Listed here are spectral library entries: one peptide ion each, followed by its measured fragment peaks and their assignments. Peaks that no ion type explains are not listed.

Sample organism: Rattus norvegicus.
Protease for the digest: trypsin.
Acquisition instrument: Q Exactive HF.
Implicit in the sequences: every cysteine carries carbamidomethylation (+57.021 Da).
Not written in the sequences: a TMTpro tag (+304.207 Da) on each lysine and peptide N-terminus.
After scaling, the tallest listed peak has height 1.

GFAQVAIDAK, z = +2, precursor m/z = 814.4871
305.2144 [0.11] <tag ion>,
362.2365 [0.11] <b1>,
451.3200 [0.16] <y1>,
481.3093 [0.06] <a2>,
509.3043 [0.15] <b2>,
522.3571 [0.32] <y2>,
580.3412 [0.17] <b3>,
637.3842 [0.21] <y3>,
680.4052 [0.06] <a4>,
708.4004 [0.44] <b4>,
750.4685 [0.15] <y4>,
779.4741 [0.07] <a5>,
807.4688 [0.39] <b5>,
821.5053 [0.29] <y5>,
878.5045 [0.37] <b6>,
991.5903 [0.07] <b7>,
1048.6334 [0.06] <y7>,
1106.6176 [0.31] <b8>,
1119.6709 [0.07] <y8>,
1177.6536 [0.08] <b9>,
1627.9666 [1.00] <parent>
Confidence in the match: almost certain

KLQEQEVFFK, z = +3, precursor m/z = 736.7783
120.0809 [0.16] <F immonium>,
305.2148 [0.20] <tag ion>,
451.3203 [0.73] <y1>,
598.3893 [0.36] <y2>,
745.4580 [0.55] <y3>,
844.5271 [0.22] <y4>,
850.6016 [0.12] <b2>,
973.5699 [0.12] <y5>,
978.6598 [0.17] <b3>,
1107.7035 [0.26] <b4>,
1235.7614 [0.26] <b5>,
1336.8102 [0.20] <a6>,
1364.8055 [0.90] <b6>,
1435.8798 [0.11] <a7>,
1463.8739 [0.59] <b7>,
1610.9425 [0.25] <b8>,
2208.3271 [1.00] <parent>
Confidence in the match: almost certain

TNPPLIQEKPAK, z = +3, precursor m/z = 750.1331
305.2146 [0.28] <tag ion>,
406.2622 [0.24] <b1>,
451.3203 [0.42] <y1>,
520.3057 [0.68] <b2>,
617.3584 [0.10] <b3>,
619.4109 [0.87] <y3>,
827.4955 [0.26] <b5>,
940.5798 [0.20] <b6>,
1051.7122 [0.25] <y4>,
1180.7559 [0.14] <y5>,
1197.6819 [0.12] <b8>,
1308.8168 [0.20] <y6>,
1421.8982 [0.17] <y7>,
1601.9874 [0.10] <a9>,
1629.9832 [0.40] <b9>,
1632.0372 [0.21] <y9>,
1729.0880 [1.00] <y10>,
1843.1312 [0.13] <y11>
Confidence in the match: almost certain